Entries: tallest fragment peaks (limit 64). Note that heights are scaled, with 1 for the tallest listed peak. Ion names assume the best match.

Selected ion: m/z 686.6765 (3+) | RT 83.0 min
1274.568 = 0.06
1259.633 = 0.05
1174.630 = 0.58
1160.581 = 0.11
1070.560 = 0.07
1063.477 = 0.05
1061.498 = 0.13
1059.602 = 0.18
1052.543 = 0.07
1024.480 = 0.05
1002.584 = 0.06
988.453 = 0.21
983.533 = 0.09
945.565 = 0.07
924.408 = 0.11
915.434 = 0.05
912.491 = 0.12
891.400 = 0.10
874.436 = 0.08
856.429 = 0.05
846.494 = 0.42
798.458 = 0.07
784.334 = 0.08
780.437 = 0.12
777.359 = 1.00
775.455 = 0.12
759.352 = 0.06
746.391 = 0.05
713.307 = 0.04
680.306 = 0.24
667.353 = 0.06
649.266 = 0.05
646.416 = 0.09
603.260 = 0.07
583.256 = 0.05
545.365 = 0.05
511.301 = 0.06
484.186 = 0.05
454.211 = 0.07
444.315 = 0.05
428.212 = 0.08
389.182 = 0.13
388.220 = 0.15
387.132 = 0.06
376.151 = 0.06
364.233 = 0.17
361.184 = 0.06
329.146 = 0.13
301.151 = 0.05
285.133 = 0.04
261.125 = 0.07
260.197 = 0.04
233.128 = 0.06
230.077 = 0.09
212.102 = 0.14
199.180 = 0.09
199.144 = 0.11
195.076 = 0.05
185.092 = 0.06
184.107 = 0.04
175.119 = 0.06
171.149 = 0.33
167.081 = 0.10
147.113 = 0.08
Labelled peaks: 147.113 is y1 | 454.211 is y3 | 583.256 is y4 | 680.306 is y5 | 777.359 is y6 | 389.182 is y6++ | 891.400 is y7 | 988.453 is y8 | 364.233 is b3 | 511.301 is b4 | 912.491 is b8 | 983.533 is b9 | 1070.560 is b10 | 759.352 is y6-H2O | 667.353 is b6-H2O | 780.437 is b7-H2O | 1052.543 is b10-H2O | 199.180 is a2 | 387.132 is internal PEC[+57.0215] | 484.186 is internal PPEC[+57.0215]
Suggested sequence: LLHFSSLNASPNPPEC[+57.0215]FK
Reliability: very strong
Mods: carbamidomethylation on C16
Theoretical neutral mass: 2057.0040 Da
Share of listed intensity explained: 40%
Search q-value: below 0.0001
Protein match: NADH dehydrogenase [ubiquinone] 1 alpha subcomplex subunit 9, mitochondrial (MEDL_16880, A0A8S3R5Y8)
Position in protein: 162-179
Precursor neutral mass: 2057.008 Da
Order taken from the database: L1-H3, S5-N8, C16-F17

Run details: The sample under study is from Mytilus edulis. Sample conditions: material: digestive gland mitochondria; extract: phosphoprotein enrichment; treatment: hypoxia-reoxygenation (10 min anoxia, 15 min reoxygenation). The protein sample was treated with trypsin for digestion. The mass spectrometer was Q Exactive.